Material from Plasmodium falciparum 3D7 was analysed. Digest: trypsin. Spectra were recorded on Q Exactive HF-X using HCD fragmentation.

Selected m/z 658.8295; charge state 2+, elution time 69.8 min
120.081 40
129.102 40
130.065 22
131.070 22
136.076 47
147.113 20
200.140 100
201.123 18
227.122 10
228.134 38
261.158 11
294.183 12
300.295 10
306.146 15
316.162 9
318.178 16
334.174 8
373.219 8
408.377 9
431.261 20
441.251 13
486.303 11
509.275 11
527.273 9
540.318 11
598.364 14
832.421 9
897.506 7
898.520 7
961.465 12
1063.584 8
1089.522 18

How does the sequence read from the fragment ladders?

The precursor at m/z 658.8295 with charge 2+ has a neutral mass of 1315.644 Da.

Take water plus a proton (19.018) as the start and read the y series from the C-terminus:
y1 147.113: +128.095 = K
y2 294.183: +147.070 = F
y3 441.251: +147.068 = F
y4 540.318: +99.067 = V
y6 832.421: +292.103 = a gap that could be E + Y
y7 961.465: +129.044 = E
y8 1089.522: +128.057 = Q
MH+ exceeds the last y ion by 227.13, corresponding to a gap that could be A + R, or L/I + N, or Q + V

That gives [227.13 Da]QE[292.103 Da]VFFK; these steps do not settle the rest.

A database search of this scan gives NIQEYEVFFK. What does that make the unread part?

227.13 Da is NI, whose residues add up to 227.127.
292.103 Da is YE, whose residues add up to 292.106.
Total: 1315.645 Da calculated, 1315.644 Da from the precursor.

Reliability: 99%
Fragment annotation:
120.08	F immonium
129.10	y1-H2O
136.08	Y immonium
147.11	y1
200.14	a2
228.13	b2
294.18	y2
441.25	y3
540.32	y4
832.42	y6
961.47	y7
1089.52	y8